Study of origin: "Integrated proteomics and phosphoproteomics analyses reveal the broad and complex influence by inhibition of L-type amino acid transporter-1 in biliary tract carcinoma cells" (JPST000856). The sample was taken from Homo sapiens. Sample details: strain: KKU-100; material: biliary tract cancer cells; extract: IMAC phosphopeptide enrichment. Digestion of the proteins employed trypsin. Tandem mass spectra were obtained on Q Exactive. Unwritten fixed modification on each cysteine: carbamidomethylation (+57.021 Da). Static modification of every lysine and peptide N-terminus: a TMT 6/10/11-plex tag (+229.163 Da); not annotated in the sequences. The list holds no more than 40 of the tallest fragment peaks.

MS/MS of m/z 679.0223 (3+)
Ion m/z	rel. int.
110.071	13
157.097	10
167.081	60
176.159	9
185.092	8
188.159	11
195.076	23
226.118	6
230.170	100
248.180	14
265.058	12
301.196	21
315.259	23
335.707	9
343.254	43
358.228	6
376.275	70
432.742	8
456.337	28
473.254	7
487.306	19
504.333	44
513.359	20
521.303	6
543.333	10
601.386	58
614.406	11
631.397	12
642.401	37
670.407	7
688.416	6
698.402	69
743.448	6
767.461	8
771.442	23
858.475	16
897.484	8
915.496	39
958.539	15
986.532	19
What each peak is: 157.097 = internal PS-28, 167.081 = internal PS-18, 185.092 = internal PS, 226.118 = internal PQ, 230.170 = intact tag, 265.058 = internal PS(+79.97), 301.196 = y3^2, 315.259 = a1, 335.707 = y4-98^2, 343.254 = b1, 376.275 = y1, 456.337 = b2, 487.306 = y2-17, 504.333 = y2, 513.359 = b3, 601.386 = y3, 614.406 = a4, 642.401 = b4, 670.407 = y4-98, 743.448 = a5, 767.461 = y5-98, 771.442 = b5, 858.475 = b6, 897.484 = b7-18, 915.496 = b7, 958.539 = a8, 986.532 = b8
Call: ILGEESGAPSPS(+79.97)PQK (prob. 0.50); else ILGEESGAPS(+79.97)PSPQK (prob. 0.45)
Same sequence; the site is what is uncertain.
Protein: Serine/threonine-protein kinase TAO2 (TAOK2, Q9UL54)